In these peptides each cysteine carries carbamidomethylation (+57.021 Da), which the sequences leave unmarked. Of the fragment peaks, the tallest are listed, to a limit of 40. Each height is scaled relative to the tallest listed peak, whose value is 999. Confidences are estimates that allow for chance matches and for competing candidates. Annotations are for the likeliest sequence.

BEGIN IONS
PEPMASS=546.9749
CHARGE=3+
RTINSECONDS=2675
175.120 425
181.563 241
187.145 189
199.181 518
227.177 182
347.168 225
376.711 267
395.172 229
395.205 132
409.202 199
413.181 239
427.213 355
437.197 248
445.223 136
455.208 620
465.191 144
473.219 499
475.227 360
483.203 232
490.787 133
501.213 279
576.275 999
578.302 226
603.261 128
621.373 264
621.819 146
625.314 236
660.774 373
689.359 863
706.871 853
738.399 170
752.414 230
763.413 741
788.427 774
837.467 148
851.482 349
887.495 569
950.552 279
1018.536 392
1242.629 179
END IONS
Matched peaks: y1+ (175.12), y3+ (347.17), y4+ (475.23), y5+ (576.28), y6+ (689.36), y7+ (788.43), y8+ (887.50), y9+ (1018.54), y10++ (578.30), y11+ (1242.63), y11++ (621.82), y12++ (706.87), y13++ (763.41), b2+ (227.18), b5+ (621.37), b6+ (752.41), b6++ (376.71), b7+ (851.48), b8+ (950.55), a2+ (199.18), int K[Acetyl]SH (395.21), int SHMV (455.21)
Interpretation: ILK[Acetyl]SHMVVLTQGDR - secure
Theoretical neutral mass: 1637.8923 Da | Mass error: +6.4 ppm | Bonds covered: 12 of 13 | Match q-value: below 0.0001 | Precursor neutral mass: 1637.903 Da

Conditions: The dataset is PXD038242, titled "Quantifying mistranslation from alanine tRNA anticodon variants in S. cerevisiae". The sample material stems from Saccharomyces cerevisiae. Sample conditions: material: cells; medium: medium lacking leucine and uracil. Proteins were proteolysed with trypsin. MS/MS on Orbitrap Eclipse, fragmentation by HCD.